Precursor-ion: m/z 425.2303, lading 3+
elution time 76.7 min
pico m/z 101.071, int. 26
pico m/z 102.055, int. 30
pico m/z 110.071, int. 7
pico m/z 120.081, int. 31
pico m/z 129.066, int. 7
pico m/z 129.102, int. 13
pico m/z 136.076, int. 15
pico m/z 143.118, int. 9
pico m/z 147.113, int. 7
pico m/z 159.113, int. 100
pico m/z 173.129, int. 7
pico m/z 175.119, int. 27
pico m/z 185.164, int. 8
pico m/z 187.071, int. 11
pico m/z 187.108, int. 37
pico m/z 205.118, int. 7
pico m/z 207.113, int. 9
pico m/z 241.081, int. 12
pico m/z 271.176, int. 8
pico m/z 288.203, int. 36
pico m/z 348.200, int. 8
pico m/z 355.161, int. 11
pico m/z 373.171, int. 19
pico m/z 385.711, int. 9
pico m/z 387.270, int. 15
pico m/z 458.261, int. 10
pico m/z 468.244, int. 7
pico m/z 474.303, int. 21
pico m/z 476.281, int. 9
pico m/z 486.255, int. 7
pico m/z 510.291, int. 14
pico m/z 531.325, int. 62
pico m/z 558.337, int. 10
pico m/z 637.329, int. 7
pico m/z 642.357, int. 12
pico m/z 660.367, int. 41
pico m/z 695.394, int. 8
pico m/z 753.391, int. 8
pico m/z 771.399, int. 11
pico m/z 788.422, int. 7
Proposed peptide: SVEGLQEGSVLR [99%]
PTMs: none | Molecular formula: C53H92N16O20 | Monoisotopic mass: 1272.6674 Da | Intensity explained: 72% | Measured neutral mass: 1272.669 Da | Stretches of unproven order: S1-V2, E3-G4
Fragment ions: y1 +R (175.119), y2 +L (288.203), y3 +V (387.270), y4 +S (474.303), y5 +G (531.325), y6 +E (660.367), y7 +Q (788.422), b2 +SV (187.108), b4 +EG (373.171), b5 +L (486.255), y2-17 (271.176), y6-18 (642.357), y7-17 (771.399), y7-18^2 (385.711), b4-18 (355.161), b5-18 (468.244), a2 (159.113), a5 (458.261), int. EG (187.071), Q immonium (101.071), E immonium (102.055)

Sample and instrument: Species in the dataset: Homo sapiens and Mus musculus. The protein sample was treated with trypsin for digestion. The mass spectrometer was Q Exactive.